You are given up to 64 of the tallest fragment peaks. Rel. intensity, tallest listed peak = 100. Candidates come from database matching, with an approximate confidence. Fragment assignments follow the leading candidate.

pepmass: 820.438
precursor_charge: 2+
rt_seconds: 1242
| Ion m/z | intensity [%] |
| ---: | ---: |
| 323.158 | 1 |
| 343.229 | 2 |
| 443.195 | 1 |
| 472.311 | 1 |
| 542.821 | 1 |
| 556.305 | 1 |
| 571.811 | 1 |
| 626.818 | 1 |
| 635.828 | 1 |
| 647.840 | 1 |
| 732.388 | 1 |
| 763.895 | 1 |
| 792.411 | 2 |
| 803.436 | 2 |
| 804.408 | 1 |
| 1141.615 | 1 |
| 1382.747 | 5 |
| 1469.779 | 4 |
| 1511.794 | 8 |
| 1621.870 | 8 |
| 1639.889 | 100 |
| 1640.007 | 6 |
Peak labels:
1382.747  y12
1469.779  y13
626.818  y11-NH3++
556.305  b6
804.408  b8-NH3
ID: AVSLQGQHGPFQSRK
Estimated probability: 0.60
Competing matches: n/a
Neutral mass: 1638.861 Da

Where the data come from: Taxon: Arabidopsis thaliana. Sample details: material: seedlings; time: 10 days; extract: anti-GFP immunoprecipitation. Protease used: trypsin. Instrument used: timsTOF Pro. Fragmentation used: CID.